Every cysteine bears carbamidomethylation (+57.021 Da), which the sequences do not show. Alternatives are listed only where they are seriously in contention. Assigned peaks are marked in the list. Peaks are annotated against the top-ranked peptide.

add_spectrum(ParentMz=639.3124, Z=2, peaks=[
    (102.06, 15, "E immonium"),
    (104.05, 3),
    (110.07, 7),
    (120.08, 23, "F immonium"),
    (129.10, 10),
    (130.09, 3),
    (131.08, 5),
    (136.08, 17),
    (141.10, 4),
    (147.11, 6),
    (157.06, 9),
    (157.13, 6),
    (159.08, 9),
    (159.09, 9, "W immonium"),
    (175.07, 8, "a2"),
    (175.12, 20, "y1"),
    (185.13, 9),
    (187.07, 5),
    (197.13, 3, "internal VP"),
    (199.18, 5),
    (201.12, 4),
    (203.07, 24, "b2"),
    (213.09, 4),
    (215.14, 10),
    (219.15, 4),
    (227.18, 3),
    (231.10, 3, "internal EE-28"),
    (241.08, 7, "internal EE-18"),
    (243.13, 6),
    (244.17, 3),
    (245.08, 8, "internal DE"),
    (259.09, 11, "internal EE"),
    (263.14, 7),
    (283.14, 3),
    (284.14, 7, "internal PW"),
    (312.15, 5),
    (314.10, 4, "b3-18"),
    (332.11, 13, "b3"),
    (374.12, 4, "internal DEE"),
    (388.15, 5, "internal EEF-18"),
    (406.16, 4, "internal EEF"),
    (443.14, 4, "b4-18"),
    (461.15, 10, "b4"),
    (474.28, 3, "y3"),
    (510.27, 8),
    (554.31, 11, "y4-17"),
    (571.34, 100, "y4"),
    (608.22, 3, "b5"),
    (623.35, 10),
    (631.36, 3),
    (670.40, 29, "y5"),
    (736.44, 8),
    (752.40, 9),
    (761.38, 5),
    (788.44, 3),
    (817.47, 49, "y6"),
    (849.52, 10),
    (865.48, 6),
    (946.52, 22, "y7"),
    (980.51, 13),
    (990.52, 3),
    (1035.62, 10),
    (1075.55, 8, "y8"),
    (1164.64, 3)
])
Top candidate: SDEEFVPWIR
Match confidence: 0.99
Close rivals: none
Modifications: none; Formula: C59H84N14O18; Monoisotopic mass: 1276.6088 Da; Backbone bonds with an ion: 7 of 9; Taxon: Trypanosoma brucei; Residues the ladder does not order: S1-D2, W8-I9

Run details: This one is from Trypanosoma brucei. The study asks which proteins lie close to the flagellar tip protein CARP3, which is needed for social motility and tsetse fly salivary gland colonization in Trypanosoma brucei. Sample conditions: material: cells; time: bloodstream form. Protease: trypsin. MS used: Q Exactive. Note that fragments of known charge are reported as if singly charged.